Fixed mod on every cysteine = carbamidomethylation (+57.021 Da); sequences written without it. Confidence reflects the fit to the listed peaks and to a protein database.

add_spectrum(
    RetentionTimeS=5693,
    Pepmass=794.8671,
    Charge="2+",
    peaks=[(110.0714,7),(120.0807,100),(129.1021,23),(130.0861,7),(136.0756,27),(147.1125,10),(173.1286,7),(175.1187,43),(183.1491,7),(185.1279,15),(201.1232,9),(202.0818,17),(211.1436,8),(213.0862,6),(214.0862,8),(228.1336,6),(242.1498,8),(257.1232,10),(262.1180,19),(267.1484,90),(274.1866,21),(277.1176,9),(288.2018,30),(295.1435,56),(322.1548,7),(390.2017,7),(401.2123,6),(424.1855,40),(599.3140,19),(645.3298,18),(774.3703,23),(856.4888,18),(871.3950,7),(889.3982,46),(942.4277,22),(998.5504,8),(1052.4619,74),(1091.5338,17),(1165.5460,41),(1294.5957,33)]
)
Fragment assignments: 175.1187 (y1) | 288.2018 (y2) | 645.3298 (y5) | 774.3703 (y6) | 889.3982 (y7) | 1052.4619 (y8) | 1165.5460 (y9) | 1294.5957 (y10) | 295.1435 (b2) | 424.1855 (b3) | 871.3950 (y7-H2O) | 267.1484 (a2) | 277.1176 (FE internal) | 390.2017 (FEL internal) | 120.0807 (immonium F) | 136.0756 (immonium Y)
Call: FFELYDENNELR, 0.99
Chemical formula: C72H101N17O24
Theoretical neutral mass: 1587.7205 Da
Bonds covered: 8 of 11
Neutral mass: 1587.720 Da
Order taken from the database: N8-E10

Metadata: Protease used: trypsin. Instrument used: Q Exactive HF.